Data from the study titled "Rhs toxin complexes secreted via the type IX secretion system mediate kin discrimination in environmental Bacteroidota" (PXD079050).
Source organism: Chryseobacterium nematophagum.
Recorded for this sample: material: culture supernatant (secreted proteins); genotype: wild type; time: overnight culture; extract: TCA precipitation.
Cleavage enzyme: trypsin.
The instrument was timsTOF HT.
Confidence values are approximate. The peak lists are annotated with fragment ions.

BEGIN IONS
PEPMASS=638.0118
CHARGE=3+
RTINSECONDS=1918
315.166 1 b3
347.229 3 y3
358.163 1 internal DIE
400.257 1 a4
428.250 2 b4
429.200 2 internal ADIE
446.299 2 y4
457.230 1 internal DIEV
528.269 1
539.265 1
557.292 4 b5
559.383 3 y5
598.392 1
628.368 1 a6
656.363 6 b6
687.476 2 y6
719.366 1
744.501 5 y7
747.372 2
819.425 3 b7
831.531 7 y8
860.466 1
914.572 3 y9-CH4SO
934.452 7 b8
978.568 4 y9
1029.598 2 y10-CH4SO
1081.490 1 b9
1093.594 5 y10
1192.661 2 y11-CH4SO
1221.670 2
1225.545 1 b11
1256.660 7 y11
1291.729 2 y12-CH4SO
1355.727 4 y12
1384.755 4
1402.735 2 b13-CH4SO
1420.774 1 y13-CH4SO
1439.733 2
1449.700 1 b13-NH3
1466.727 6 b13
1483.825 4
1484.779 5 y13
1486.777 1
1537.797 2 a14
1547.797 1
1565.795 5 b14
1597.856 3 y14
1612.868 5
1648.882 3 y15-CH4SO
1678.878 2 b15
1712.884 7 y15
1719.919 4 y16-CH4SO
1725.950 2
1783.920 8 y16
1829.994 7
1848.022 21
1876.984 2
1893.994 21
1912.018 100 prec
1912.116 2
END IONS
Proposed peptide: KADIEVYDM[Oxidation]SGKLVISK (confidence 99%)
Chemical formula: C84H142N20O28S
Calculated monoisotopic mass: 1911.0023 Da
Intensity explained: 74%
Bond coverage: 15 of 16
Neutral mass: 1911.014 Da
Residues whose order the peaks leave open: S16-K17